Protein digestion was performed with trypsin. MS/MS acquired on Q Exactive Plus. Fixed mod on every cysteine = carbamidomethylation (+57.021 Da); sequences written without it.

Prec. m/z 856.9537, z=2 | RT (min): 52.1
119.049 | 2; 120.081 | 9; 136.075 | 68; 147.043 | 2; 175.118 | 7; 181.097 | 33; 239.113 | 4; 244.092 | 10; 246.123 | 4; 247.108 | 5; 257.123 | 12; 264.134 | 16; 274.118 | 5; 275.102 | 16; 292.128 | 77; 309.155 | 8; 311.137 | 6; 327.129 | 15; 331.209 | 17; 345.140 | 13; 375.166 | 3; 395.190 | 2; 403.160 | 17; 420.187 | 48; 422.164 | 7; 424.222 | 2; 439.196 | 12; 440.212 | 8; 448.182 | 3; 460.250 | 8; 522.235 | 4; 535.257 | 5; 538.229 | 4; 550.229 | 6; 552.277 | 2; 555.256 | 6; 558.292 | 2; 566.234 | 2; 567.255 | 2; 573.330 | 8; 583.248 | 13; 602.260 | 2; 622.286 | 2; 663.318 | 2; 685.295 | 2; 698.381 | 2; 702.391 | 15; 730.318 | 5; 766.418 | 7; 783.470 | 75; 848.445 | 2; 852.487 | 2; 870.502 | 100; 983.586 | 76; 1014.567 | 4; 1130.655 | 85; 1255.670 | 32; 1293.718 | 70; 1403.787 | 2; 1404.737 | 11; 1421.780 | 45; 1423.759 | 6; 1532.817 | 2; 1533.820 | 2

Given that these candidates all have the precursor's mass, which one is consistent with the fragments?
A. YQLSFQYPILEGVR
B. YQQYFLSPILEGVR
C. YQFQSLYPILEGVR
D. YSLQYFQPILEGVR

The peptide is YQQYFLSPILEGVR (B).

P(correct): 99%
Peaks accounted for:
870.50	y8
1130.66	y10
292.13	b2
983.59	y9
783.47	y7
1293.72	y11
136.08	imm. Y
420.19	b3
1421.78	y12
403.16	b3-NH3
331.21	y3
275.10	b2-NH3
264.13	a2
702.39	y12-H2O²⁺
583.25	b4
439.20	int QYF
257.12	int QQ
1404.74	y12-NH3
120.08	imm. F
573.33	y5
460.25	y4
175.12	y1
766.42	y13-H2O²⁺
555.26	a4
311.14	int YF
730.32	b5
274.12	b2-H2O
552.28	int QYFL
567.26	int QQYF
424.22	int YFL
852.49	y8-H2O
1533.82	y13-NH3+i
848.45	parent-NH3²⁺
1532.82	y13-NH3
Another precursor seems to contribute: QDTIPGSPFIVFTYK (2+, m/z 856.95): b2 244.09, b3 345.14, y4 558.29, y8 1014.57, y11 1255.67